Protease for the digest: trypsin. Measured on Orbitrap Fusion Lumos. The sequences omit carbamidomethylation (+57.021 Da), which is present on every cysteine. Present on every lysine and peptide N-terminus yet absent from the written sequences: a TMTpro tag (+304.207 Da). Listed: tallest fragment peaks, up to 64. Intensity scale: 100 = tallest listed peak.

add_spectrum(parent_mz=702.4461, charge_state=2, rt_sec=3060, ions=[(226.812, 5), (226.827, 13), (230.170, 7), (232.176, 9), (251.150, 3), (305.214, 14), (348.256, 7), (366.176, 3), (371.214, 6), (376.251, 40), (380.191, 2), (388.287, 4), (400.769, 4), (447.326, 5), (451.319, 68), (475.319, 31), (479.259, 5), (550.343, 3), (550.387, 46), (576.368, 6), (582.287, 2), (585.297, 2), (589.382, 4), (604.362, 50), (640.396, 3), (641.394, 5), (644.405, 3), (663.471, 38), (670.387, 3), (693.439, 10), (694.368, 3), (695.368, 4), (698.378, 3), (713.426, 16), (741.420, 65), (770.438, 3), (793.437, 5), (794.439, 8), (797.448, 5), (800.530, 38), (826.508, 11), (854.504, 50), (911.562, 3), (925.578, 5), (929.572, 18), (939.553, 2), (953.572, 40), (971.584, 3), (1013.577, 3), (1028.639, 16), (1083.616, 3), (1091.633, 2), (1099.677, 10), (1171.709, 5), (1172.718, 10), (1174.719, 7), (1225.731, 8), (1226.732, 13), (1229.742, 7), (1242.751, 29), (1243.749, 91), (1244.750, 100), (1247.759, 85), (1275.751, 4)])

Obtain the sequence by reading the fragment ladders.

Precursor m/z = 702.4461, charge = 2+, neutral mass = 1402.878 Da.

y-ion ladder, read starting at the C-terminus, from H2O plus a proton (19.018):
y1 451.319: +432.301 = K(+304.21)
y2 550.387: +99.068 = V
y3 663.471: +113.084 = L/I
y4 800.530: +137.059 = H
y5 929.572: +129.042 = E
y6 1028.639: +99.067 = V
Subtract the last y ion from the whole peptide (MH+): 375.25 = A with the terminal +304.21

b series (read from the N-terminus; start 1.007, a proton):
b1 376.251: +375.244 = A with the terminal +304.21
b2 475.319: +99.068 = V
b3 604.362: +129.043 = E
b4 741.420: +137.058 = H
b5 854.504: +113.084 = L/I
b6 953.572: +99.068 = V
Beyond the last b ion, up to the whole peptide (MH+, less water): 432.30 = K(+304.21)

The spectrum matches AVEHLVK, whose calculated mass is 1402.879 Da. The ladders do not distinguish L from I.

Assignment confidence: very high
Ion assignments: 451.319 -> y1 | 550.387 -> y2 | 663.471 -> y3 | 800.530 -> y4 | 400.769 -> y4++ | 929.572 -> y5 | 1028.639 -> y6 | 376.251 -> b1 | 475.319 -> b2 | 604.362 -> b3 | 741.420 -> b4 | 371.214 -> b4++ | 854.504 -> b5 | 953.572 -> b6 | 911.562 -> y5-H2O | 348.256 -> a1 | 447.326 -> a2 | 576.368 -> a3 | 713.426 -> a4 | 826.508 -> a5 | 925.578 -> a6 | 693.439 -> parent-H2O++ | 251.150 -> int HL | 366.176 -> int VEH | 380.191 -> int EHL | 479.259 -> int VEHL | 305.214 -> cleaved tag